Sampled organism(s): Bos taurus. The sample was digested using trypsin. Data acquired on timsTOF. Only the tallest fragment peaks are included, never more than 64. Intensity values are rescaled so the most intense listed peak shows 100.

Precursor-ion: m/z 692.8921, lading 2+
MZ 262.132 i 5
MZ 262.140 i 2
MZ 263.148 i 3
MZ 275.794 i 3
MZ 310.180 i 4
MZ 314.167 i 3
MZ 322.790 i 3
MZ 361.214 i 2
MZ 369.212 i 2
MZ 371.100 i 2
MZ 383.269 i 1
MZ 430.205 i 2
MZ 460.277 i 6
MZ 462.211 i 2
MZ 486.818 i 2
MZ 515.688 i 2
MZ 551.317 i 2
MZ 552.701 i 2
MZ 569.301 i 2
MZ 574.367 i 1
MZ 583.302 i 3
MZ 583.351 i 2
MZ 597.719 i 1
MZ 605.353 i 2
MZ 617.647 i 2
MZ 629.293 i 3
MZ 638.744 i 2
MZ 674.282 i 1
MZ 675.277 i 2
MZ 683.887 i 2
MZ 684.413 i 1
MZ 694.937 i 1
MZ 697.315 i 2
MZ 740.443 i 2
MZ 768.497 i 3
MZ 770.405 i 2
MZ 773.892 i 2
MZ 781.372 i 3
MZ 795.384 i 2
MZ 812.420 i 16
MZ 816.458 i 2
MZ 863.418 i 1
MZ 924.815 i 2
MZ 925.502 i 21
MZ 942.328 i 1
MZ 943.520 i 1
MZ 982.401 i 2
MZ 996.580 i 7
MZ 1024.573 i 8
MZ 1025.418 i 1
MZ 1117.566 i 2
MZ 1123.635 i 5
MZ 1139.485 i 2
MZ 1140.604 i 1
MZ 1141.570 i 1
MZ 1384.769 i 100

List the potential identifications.
1) [Acetyl]-SLALRNDLVVDK | near certain, 99%

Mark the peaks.
  262.140 y2
  460.277 y4
  314.167 b3
  583.351 b5
  812.420 b7
  925.502 b8
  1024.573 b9
  1123.635 b10
  795.384 b7-NH3
  996.580 a9
  683.887 precursor-H2O²⁺
  1384.769 precursor